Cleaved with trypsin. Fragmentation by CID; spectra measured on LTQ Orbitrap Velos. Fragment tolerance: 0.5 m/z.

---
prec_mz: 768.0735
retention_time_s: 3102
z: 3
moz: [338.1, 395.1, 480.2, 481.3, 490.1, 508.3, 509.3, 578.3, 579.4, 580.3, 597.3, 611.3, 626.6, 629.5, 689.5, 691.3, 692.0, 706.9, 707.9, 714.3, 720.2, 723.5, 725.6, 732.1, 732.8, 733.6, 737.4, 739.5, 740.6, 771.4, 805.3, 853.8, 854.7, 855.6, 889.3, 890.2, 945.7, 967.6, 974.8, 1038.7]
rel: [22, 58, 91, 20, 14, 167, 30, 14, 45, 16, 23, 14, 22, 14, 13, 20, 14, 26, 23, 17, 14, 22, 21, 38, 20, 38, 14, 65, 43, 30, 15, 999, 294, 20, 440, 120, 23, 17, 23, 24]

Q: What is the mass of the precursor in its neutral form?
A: The neutral mass is 2301.199 Da, from (m/z − 1.00728) × 3.

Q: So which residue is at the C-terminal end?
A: Lysine, symbol K.

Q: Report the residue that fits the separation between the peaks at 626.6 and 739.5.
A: The spacing of 112.9 matches leucine or isoleucine (L/I), whose residue mass is 113.1.

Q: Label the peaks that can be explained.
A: 626.6 = y5, 739.5 = y6, 706.9 = y12^2, 853.8 = y15^2, 889.3 = y16^2, 945.7 = y17^2, 1038.7 = y19^2, 597.3 = b6, 508.3 = b5-H2O, 579.4 = b6-H2O, 509.3 = b5-H2O isotope, 580.3 = b6-H2O isotope

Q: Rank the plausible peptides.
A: EPEGLAPVPPQGLYDLPREPK
Reliability: secure, 99%
Alternatives: none in contention

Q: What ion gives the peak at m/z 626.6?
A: The ion at m/z 626.6 is y5, corresponding to the last 5 residues (PREPK), charge 1+.

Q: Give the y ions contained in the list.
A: y5, y6, y12, y15, y16, y17 and y19.